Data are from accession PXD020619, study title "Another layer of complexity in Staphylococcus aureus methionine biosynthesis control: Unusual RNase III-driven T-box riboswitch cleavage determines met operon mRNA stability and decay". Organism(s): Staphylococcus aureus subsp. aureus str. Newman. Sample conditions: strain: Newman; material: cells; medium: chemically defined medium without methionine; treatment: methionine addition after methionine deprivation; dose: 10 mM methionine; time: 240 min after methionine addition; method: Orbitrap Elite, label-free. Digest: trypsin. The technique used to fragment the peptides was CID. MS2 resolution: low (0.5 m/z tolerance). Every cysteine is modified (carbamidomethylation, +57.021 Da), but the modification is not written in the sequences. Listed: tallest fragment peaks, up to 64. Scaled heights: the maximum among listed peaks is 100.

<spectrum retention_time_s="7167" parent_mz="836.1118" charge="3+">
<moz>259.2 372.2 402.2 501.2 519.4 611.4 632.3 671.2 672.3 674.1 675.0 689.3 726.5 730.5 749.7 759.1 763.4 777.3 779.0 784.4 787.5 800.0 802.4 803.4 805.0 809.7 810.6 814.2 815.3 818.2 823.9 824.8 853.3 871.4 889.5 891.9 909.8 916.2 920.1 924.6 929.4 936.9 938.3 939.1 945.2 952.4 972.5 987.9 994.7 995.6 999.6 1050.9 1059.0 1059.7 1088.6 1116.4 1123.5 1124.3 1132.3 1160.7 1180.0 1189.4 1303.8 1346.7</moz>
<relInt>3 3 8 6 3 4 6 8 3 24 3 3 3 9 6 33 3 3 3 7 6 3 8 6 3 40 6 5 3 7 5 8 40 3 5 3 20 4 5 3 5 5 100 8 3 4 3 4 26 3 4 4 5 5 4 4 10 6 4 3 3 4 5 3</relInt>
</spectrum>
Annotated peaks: nothing assigned
Peptide matches: none found